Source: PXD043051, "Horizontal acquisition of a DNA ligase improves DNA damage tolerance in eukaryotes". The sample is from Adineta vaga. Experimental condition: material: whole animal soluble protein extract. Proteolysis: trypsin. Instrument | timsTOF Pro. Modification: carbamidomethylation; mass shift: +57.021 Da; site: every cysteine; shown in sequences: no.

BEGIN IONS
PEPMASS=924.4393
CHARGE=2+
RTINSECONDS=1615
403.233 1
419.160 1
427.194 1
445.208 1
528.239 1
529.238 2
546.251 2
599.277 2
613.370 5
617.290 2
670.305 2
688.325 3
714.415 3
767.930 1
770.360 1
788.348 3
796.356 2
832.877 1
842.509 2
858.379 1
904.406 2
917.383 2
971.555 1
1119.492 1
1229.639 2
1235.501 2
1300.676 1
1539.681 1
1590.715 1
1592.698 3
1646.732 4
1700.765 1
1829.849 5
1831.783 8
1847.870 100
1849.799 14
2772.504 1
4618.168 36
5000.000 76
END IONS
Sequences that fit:
1. SEMAEAEEEKTPLQQK	0.90
Modified residues: none; Formula: C76H126N20O31S; Calculated mass: 1846.8619 Da; Precursor error: +1.2 ppm; Explained intensity: 39%; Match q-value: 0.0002; Observed mass: 1846.864 Da; Stretches of unproven order: S1-A4, P12-L13, Q14-K16
Ions assigned:
- 403.23: y3
- 613.37: y5
- 714.42: y6
- 842.51: y7
- 971.56: y8
- 1229.64: y10
- 1300.68: y11
- 419.16: b4
- 1235.50: b11
- 1847.87: precursor